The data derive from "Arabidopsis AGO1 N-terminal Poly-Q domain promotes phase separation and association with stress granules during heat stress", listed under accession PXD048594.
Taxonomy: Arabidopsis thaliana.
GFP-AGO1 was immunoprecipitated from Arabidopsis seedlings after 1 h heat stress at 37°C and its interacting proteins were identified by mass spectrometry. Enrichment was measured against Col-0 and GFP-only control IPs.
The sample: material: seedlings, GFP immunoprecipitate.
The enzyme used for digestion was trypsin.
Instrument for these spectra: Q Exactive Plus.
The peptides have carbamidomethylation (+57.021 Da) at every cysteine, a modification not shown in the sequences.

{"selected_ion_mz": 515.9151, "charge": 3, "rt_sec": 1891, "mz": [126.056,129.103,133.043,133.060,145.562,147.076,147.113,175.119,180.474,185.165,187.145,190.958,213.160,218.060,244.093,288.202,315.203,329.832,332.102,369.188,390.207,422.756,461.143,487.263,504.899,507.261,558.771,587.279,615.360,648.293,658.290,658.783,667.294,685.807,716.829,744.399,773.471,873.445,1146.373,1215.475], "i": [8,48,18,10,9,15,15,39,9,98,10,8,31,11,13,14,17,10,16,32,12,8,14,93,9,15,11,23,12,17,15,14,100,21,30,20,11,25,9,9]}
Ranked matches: {"IVCGNEEEKPSQR": "99%"}
Modified residues: only the fixed ones | Explained intensity: 66% | Bonds covered: 10 of 12 | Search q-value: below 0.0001 | Precursor neutral mass: 1544.723 Da | Residues the ladder does not order: N5-E6, S11-Q12
Peak labels:
175.119  y1
390.207  y3
487.263  y4
615.360  y5
744.399  y6
873.445  y7
558.771  y9^2
587.279  y10^2
667.294  y11^2
716.829  y12^2
213.160  b2
658.290  y11-H2O^2
658.783  y11-NH3^2
185.165  a2
218.060  internal-CG
244.093  internal-NE
332.102  internal-CGN
461.143  internal-CGNE
133.043  imm C(cam)